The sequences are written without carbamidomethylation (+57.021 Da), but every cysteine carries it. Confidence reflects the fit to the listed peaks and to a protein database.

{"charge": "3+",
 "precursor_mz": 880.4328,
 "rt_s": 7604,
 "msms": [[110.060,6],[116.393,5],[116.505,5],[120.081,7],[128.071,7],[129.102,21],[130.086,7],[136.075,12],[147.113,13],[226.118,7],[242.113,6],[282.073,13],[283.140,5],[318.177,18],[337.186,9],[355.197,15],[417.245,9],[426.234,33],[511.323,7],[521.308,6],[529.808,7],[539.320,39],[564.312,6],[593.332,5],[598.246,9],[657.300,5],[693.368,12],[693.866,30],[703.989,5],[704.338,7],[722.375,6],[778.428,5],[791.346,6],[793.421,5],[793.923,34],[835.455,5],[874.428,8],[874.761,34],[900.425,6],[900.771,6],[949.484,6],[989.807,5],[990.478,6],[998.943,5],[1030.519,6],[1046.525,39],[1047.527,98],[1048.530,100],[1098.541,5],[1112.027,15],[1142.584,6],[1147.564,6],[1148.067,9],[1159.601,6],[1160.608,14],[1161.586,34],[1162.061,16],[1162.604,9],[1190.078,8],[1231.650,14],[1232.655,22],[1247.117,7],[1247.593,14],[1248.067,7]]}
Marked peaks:
- 147.113: y1+
- 318.177: y3+
- 417.245: y4+
- 529.808: y9++
- 593.332: b4+
- 722.375: b5+
- 835.455: b6+
- 949.484: b7+
- 791.346: b12++
- 998.943: b15++
- 1112.027: b17++
- 1190.078: b19++
- 129.102: y1-H2O+
- 130.086: y1-NH3+
- 874.428: precursor-H2O+++
- 874.761: precursor-NH3+++
Candidates, best first:
1. RWLHEINQNCDDVCRILVGNK | confident
Modifications: only the fixed ones | Chemical formula: C111H179N37O34S2 | Bonds covered: 10 of 20 | Neutral mass: 2638.277 Da | Order taken from the database: R1-H4, Q8-D12, V13-R15

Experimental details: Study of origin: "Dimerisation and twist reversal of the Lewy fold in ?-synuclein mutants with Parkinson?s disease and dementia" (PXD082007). The sample is from Homo sapiens. Experimental condition: material: brain; extract: sarkosyl-insoluble fraction; method: label-free LC-MS/MS, Q Exactive Plus. The peptides come from proteins digested with trypsin. For these spectra the fragmentation method was HCD.